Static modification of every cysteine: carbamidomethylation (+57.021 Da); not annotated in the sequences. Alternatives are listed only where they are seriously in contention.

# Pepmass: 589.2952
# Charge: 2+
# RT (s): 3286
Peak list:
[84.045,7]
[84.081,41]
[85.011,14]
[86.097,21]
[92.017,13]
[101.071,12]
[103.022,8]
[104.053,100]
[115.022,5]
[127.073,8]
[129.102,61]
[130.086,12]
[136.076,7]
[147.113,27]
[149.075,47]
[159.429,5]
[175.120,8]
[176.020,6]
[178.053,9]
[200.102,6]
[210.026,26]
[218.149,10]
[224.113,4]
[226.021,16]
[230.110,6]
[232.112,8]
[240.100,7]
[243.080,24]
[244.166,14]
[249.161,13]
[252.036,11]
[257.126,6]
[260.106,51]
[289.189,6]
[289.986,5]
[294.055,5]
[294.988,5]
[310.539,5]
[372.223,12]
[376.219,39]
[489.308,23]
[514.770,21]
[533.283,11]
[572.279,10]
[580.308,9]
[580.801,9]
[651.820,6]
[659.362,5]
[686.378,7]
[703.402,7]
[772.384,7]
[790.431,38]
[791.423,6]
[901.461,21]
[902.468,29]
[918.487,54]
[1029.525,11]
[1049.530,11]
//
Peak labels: 104.053 is Imm-M; 129.102 is y1-H2O; 918.487 is y9; 260.106 is b2; 84.081 is Imm-K-NH3; 376.219 is y4; 790.431 is y8; 147.113 is y1; 243.080 is b2-NH3; 489.308 is y5; 86.097 is Imm-L/I; 514.770 is y10-H2O 2+; 901.461 is y9-NH3; 101.071 is Imm-Q; 130.086 is y1-NH3; 1029.525 is y10-NH3; 218.149 is y2; 232.112 is a2; 84.045 is Imm-Q-NH3; 703.402 is y7; 686.378 is y7-NH3; 257.126 is QQ internal; 289.189 is y3
Rank 1: MQQSDVISAAK
Probability: 99%
Modified residues: none
Chemical formula: C48H84N14O18S
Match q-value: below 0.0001

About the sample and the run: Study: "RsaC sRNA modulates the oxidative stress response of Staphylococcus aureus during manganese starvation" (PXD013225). The sample comes from Staphylococcus aureus. Conditions of this sample: material: cytoplasmic proteins; method: label-free nanoLC-MS/MS. Digestion enzyme: trypsin.